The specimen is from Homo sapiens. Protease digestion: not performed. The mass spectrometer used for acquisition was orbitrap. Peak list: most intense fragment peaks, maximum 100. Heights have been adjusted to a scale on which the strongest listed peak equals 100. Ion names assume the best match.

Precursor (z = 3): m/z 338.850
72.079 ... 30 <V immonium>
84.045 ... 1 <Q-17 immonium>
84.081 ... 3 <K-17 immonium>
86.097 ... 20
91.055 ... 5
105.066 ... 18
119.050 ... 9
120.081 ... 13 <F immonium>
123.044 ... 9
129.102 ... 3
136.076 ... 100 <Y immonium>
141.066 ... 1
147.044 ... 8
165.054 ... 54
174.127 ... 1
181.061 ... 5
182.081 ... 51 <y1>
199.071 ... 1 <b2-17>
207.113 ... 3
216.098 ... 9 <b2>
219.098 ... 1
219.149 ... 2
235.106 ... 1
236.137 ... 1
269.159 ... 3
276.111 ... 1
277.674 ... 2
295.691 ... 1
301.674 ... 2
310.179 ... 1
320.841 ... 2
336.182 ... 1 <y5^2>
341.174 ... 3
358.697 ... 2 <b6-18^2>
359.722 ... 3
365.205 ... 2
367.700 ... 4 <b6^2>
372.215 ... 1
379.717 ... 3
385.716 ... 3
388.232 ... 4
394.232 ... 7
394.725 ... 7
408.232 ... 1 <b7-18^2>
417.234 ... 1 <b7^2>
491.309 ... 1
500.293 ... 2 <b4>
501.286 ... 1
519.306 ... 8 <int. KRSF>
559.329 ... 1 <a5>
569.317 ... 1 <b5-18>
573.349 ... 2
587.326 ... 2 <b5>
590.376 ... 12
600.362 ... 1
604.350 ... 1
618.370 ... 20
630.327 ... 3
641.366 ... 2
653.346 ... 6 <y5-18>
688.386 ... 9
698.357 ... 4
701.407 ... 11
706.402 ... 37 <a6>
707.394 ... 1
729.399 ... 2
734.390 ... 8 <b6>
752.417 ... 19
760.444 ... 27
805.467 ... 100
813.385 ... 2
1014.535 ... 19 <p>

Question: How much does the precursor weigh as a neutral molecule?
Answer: 1013.528 Da. Working: subtract the proton mass 1.00728 from the m/z, then multiply by 3.

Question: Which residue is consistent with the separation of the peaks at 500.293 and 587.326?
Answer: A residue mass of 87.032, that of serine (S), matches the observed gap of 87.033.

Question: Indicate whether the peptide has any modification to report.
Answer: No, there is none to report.

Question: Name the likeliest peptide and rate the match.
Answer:
1. SQKRSFVY (99%)

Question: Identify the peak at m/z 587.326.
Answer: The signal at m/z 587.326 is annotated b5: the first 5 residues (SQKRS), charge 1+.

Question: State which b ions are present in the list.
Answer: b2, b4, b5, b6 and b7.

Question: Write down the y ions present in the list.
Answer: y1 and y5.

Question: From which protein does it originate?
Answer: Melanocyte protein PMEL (PMEL, P40967), residues 144 to 151.